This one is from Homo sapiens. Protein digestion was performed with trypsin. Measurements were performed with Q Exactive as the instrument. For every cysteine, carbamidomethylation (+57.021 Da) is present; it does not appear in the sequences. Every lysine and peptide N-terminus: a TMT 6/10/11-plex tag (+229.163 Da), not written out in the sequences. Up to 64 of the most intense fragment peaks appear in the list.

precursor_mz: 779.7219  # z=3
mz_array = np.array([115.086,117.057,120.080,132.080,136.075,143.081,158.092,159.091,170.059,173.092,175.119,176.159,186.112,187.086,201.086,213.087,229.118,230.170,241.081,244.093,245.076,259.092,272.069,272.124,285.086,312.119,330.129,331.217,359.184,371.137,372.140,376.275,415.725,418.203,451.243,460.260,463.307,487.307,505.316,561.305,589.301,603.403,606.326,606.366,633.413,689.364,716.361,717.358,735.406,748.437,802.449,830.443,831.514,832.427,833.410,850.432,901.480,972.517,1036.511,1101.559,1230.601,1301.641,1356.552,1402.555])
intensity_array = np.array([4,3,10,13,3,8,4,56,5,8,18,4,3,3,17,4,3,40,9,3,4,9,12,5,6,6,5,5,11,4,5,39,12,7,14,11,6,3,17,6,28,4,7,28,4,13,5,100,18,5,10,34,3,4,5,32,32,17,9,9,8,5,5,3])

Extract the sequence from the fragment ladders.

Precursor neutral mass is 2336.144 Da (m/z 779.7219, charge state 3+).

y series, C-terminal end first, starting from the mass of water plus a proton (19.018):
y1 376.275: +357.257 = K(+229.16)
y2 505.316: +129.041 = E
y3 606.366: +101.050 = T
y4 735.406: +129.040 = E
y5 850.432: +115.026 = possibly D
y6 1036.511: +186.079 = W
Whole peptide (MH+) minus the last y ion: 1300.64 = a gap, left open

b series, N-terminal residue first, counted from a proton (1.007):
b1 331.217: +330.210 = T with the terminal +229.16
b2 460.260: +129.043 = E
b3 589.301: +129.041 = E
b4 717.358: +128.057 = Q
b5 830.443: +113.085 = L/I
b6 901.480: +71.037 = A
b7 972.517: +71.037 = A
b8 1101.559: +129.042 = E
b9 1230.601: +129.042 = E
b10 1301.641: +71.040 = A

Reading, N- to C-terminus: TEEQLAAEEAW{115.026}ETEK (unresolved stretches are given as masses). Any L could be I.

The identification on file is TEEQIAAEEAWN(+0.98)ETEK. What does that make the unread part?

Gap 115.026 -> N(+0.98) (115.027)
Calculated mass 2336.143 Da; observed 2336.144 Da.

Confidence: 0.99
Fragment assignments:
y1 376.28
y2 505.32
y3 606.37
y4 735.41
y5 850.43
y6 1036.51
b1 331.22
b2 460.26
b3 589.30
b4 717.36
b5 830.44
b6 901.48
b7 972.52
b8 1101.56
b9 1230.60
b10 1301.64
y2-H2O 487.31
y5-H2O 832.43
y5-NH3 833.41
a3 561.31
a4 689.36
a5 802.45
internal-AA-CO 115.09
internal-AA 143.08
internal-AE-CO 173.09
internal-AE 201.09
internal-EE-H2O 241.08
internal-N(+0.98)E 245.08
internal-EE 259.09
internal-AAE 272.12
internal-AEE-H2O 312.12
internal-AEE 330.13
imm(W) 159.09
whole tag 230.17